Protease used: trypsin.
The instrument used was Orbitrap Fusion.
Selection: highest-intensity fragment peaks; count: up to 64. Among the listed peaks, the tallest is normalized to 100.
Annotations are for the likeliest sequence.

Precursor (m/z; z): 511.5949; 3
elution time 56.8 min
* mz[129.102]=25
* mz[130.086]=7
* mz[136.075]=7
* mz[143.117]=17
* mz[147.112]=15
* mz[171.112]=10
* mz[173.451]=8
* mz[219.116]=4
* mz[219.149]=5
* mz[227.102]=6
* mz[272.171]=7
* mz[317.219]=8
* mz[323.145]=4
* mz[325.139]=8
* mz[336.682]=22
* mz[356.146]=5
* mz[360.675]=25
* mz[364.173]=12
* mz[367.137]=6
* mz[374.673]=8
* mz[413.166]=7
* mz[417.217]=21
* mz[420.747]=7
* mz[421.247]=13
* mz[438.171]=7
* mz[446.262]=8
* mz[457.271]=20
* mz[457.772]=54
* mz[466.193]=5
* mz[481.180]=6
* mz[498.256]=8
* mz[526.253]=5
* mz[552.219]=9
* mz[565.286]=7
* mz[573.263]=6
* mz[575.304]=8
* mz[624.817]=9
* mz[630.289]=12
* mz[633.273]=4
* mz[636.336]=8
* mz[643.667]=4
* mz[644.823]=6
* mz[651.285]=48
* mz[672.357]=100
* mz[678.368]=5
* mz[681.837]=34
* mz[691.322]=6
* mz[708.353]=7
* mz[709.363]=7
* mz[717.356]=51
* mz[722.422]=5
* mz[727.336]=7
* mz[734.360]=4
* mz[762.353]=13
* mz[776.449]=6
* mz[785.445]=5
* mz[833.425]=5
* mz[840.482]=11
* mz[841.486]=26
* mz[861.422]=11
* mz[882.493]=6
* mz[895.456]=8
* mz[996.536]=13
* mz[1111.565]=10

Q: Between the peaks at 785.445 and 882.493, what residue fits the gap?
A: The peaks are 97.048 apart, matching proline (P) with residue mass 97.053.

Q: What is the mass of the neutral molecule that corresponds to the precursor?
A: 1531.763 Da, where the mass equals 3 times (m/z − 1.00728).

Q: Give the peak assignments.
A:
y1 147.112
y3 317.219
y4 446.262
y5 575.304
y6 672.357
y6^2 336.682
y7 785.445
y8 882.493
y10 996.536
y11 1111.565
y12^2 624.817
y14^2 681.837
y15^2 717.356
b2 171.112
b8 651.285
b9^2 374.673
b10 861.422
y1-H2O 129.102
y1-NH3 130.086
y15-H2O^2 708.353
b8-H2O 633.273
a2 143.117
a10 833.425
internal PE 227.102
internal AGGH 323.145
internal PEE 356.146
internal GGHD 367.137
internal PEEG 413.166
internal PEEGI 526.253

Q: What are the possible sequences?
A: VAGGHDGGPLPEEGIK
Reliability: 99%

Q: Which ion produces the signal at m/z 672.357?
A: Ion: y6. m/z: 672.357. Corresponds to the last 6 residues (PEEGIK), charge 1+.

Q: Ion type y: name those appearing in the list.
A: y1, y3, y4, y5, y6, y7, y8, y10, y11, y12, y14 and y15.

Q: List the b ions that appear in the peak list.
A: b2, b8, b9 and b10.

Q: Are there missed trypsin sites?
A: None.